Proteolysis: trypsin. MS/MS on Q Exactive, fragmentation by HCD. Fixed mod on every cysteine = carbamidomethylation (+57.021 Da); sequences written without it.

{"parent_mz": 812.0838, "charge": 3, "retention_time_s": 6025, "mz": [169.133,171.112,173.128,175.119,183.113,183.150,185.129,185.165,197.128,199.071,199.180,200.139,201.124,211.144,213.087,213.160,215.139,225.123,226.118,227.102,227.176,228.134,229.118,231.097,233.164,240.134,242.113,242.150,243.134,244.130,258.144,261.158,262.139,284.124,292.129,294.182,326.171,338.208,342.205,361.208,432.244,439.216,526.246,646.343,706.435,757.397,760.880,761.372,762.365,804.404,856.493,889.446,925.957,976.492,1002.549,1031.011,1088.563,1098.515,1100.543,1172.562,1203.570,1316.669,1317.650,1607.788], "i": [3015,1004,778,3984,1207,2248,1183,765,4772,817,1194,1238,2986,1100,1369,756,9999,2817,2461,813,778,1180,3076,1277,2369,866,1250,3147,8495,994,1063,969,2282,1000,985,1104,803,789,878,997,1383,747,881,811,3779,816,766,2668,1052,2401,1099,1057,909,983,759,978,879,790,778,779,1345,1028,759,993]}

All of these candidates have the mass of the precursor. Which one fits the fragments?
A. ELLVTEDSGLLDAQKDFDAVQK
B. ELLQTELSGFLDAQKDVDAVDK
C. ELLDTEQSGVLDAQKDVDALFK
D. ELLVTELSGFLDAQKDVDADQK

Chosen: B (ELLQTELSGFLDAQKDVDAVDK).

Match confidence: 99%
Assigned peaks: y2 = 262.139 | y3 = 361.208 | y4 = 432.244 | y6 = 646.343 | y7 = 761.372 | y8 = 889.446 | y10 = 1088.563 | y11 = 1203.570 | y12 = 1316.669 | y14++ = 760.880 | y15 = 1607.788 | y15++ = 804.404 | b2 = 243.134 | y2-H2O = 244.130 | y19-H2O++ = 1031.011 | b2-H2O = 225.123 | b3-H2O = 338.208 | b10-H2O = 1100.543 | a2 = 215.139 | internal LSG-H2O = 240.134 | internal LSG = 258.144 | internal SGF = 292.129